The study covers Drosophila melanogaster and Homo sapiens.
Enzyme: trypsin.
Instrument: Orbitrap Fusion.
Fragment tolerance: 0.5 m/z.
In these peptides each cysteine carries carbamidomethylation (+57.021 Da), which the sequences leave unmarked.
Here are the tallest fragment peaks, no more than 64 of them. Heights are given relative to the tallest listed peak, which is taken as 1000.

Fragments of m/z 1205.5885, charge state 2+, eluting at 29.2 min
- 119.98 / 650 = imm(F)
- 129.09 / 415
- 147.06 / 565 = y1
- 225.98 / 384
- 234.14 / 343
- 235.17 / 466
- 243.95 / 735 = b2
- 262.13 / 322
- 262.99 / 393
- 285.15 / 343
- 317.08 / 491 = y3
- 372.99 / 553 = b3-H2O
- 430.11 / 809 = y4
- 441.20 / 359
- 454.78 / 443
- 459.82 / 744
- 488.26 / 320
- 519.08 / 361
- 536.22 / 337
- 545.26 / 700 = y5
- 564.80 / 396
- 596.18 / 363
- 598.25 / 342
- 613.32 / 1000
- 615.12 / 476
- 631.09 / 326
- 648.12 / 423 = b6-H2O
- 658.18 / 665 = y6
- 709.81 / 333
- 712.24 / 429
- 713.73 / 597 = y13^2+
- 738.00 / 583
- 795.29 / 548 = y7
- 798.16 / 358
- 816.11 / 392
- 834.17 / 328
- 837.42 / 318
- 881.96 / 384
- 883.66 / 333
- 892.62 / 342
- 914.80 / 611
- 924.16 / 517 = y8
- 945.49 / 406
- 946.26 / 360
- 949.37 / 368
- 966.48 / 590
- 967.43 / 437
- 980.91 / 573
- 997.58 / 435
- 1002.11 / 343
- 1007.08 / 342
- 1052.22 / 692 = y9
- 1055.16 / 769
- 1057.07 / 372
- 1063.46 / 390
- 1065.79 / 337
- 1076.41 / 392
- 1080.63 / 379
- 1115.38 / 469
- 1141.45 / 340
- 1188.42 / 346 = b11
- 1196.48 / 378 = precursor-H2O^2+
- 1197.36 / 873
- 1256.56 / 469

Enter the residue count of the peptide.
22 residues.

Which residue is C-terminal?
Lysine (K)

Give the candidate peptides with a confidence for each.
ENFSSTGNFGFGIQEHIDLGIK 99%